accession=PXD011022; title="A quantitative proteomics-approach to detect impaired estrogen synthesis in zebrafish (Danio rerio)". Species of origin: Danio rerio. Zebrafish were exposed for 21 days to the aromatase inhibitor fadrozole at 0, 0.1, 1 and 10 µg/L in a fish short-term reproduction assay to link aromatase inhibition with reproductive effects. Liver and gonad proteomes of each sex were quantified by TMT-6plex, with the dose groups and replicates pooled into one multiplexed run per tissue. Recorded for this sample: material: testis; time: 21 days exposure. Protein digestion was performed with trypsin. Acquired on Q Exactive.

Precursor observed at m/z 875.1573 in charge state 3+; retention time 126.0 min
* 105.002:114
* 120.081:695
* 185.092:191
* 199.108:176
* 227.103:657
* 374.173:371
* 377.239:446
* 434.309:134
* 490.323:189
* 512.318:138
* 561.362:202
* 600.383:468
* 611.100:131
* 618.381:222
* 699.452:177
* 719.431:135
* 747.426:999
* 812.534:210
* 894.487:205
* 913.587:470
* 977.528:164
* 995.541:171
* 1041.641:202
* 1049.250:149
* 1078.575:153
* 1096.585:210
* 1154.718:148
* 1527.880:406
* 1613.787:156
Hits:
- (+229.16)-FLAGEFTTPEFIQTLVIALQR (99%)
Mods: a TMT 6/10/11-plex tag on the N-terminus
Elemental formula: C121[13C]4H196N27[15N]O33
Monoisotopic mass: 2622.4624 Da
Precursor error: -4.7 ppm
Explained intensity: 89%
Bond coverage: 14 of 20
Source protein: Vitellogenin 4 precursor (vtg4, A0A8M1NAN4)
Location: 385-405
Residues whose order the peaks leave open: P9-F11, I17-R21
Assigned peaks:
* 105.002:114 (none)
* 120.081:695 (Imm-F)
* 185.092:191 (none)
* 199.108:176 (TP internal)
* 227.103:657 (PE internal)
* 374.173:371 (PEF internal)
* 377.239:446 (b1)
* 434.309:134 (none)
* 490.323:189 (b2)
* 512.318:138 (y9-H2O++)
* 561.362:202 (b3)
* 600.383:468 (y5)
* 611.100:131 (none)
* 618.381:222 (b4)
* 699.452:177 (y6)
* 719.431:135 (a5)
* 747.426:999 (b5)
* 812.534:210 (y7)
* 894.487:205 (b6)
* 913.587:470 (y8)
* 977.528:164 (b7-H2O)
* 995.541:171 (b7)
* 1041.641:202 (y9)
* 1049.250:149 (none)
* 1078.575:153 (b8-H2O)
* 1096.585:210 (b8)
* 1154.718:148 (y10)
* 1527.880:406 (y13)
* 1613.787:156 (none)